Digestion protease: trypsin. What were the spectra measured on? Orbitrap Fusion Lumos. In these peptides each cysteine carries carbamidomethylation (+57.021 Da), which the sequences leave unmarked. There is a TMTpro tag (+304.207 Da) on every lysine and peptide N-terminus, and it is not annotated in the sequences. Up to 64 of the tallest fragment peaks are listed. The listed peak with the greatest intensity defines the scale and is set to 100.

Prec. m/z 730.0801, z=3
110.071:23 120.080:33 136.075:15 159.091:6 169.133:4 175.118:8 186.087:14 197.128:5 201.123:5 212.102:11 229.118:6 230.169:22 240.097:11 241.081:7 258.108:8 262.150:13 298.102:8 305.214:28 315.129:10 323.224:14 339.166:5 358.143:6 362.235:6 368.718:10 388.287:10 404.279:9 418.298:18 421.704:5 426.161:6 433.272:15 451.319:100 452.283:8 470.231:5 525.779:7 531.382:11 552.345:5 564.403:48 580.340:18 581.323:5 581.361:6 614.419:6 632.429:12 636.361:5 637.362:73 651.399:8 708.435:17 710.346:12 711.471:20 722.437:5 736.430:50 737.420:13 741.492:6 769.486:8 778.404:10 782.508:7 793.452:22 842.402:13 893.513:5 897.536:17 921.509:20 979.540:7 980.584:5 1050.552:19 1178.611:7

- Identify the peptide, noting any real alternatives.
  GAFGVGQEQIDAFLK (prob. 0.99)

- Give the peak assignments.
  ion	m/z
y1	451.32
y2	564.40
y3	711.47
y4	782.51
y5	897.54
b1	362.24
b2	433.27
b3	580.34
b4	637.36
b5	736.43
b6	793.45
b7	921.51
b8	1050.55
b9	1178.61
a3	552.35
a5	708.44
a7	893.51
int. GQ	186.09
int. ID-CO	201.12
int. ID	229.12
int. QE-H2O	240.10
int. QE	258.11
int. GQE	315.13
Imm-F	120.08
cleaved tag	305.21

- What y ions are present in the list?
  y1, y2, y3, y4 and y5.

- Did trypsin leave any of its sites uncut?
  No site was missed.